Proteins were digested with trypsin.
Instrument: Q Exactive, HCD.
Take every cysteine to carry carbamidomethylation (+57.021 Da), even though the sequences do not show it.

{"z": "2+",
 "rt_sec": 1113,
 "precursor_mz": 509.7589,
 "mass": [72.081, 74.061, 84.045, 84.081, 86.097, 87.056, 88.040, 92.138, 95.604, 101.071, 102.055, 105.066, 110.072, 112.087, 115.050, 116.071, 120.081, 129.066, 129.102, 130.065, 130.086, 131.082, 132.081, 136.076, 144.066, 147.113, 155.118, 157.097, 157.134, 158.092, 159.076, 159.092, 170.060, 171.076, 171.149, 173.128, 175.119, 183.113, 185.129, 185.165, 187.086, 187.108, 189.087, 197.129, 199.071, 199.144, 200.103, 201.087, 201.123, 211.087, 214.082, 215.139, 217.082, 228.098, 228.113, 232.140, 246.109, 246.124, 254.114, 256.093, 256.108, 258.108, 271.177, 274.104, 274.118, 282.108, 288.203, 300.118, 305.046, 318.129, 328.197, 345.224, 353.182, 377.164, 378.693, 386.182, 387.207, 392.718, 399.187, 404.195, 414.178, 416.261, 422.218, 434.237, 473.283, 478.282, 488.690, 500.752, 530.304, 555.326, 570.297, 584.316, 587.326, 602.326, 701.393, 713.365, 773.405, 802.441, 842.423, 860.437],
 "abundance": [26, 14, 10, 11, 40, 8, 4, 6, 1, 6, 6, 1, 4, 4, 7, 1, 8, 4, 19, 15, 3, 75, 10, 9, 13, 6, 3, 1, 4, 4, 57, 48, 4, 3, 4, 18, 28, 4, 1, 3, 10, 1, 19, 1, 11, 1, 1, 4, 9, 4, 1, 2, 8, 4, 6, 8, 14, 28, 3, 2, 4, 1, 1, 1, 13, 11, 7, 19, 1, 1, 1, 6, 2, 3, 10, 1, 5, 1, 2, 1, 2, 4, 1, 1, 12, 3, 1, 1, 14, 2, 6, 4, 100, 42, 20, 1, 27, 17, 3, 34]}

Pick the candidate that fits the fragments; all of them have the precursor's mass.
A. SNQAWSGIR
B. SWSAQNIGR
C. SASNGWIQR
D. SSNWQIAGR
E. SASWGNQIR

Pick E, SASWGNQIR.

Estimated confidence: very strong, 99%
What each peak is: immonium Q-NH3 at 84.045; immonium L/I at 86.097; immonium N at 87.056; immonium Q at 101.071; immonium R-NH3 at 112.087; a2 at 131.082; y1-NH3 at 158.092; b2 at 159.076; immonium W at 159.092; y1 at 175.119; b3-H2O at 228.098; b3 at 246.109; int SW-CO at 246.124; int SW-H2O at 256.108; y2-NH3 at 271.177; int SW at 274.118; y2 at 288.203; y6-NH3^2+ at 378.693; y6^2+ at 387.207; b4-H2O at 414.178; y3 at 416.261; precursor-H2O^2+ at 500.752; y4 at 530.304; y5-NH3 at 570.297; y5 at 587.326; y6 at 773.405; y7-H2O at 842.423; y7 at 860.437